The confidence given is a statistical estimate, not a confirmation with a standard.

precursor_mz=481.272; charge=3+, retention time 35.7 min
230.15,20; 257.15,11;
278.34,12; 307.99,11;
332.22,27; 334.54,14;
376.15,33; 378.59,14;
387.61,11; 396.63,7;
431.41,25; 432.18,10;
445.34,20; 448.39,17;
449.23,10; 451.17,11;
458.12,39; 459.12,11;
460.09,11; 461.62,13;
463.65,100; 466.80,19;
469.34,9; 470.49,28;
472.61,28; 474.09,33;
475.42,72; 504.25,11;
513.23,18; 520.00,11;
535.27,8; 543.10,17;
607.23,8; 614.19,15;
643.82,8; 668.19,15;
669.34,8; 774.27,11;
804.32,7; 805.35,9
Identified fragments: 376.15 (y1 +K[TMT6plex]); 513.23 (y2 +H); 257.15 (y2^2+); 614.19 (y3 +T); 774.27 (y4 +C[Carbamidomethyl]); 387.61 (y4^2+); 458.12 (b2 +[TMT6plex]-NN); 668.19 (b4 +PL); 334.54 (b4^2+); 475.42 (precursor-H2O^3+); 459.12 (b2 13C); 669.34 (b4 13C)
Proposed sequence: [TMT6plex]-NNPLC[Carbamidomethyl]THK[TMT6plex]
Confidence: 0.95
Monoisotopic mass: 1440.7913 Da; Cleavages seen: 5 of 7; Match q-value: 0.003; Source protein: tRNA wybutosine-synthesizing protein 3 homolog (Tyw3, Q8BSA9); Taxon: Mus musculus; Precursor neutral mass: 1440.794 Da

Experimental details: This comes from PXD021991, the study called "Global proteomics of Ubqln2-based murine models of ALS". Species listed for the study: Homo sapiens and Mus musculus. Enzymatic digestion was performed using trypsin. Fragmentation by CID. Fragment masses are of low resolution, good to about 0.5 m/z.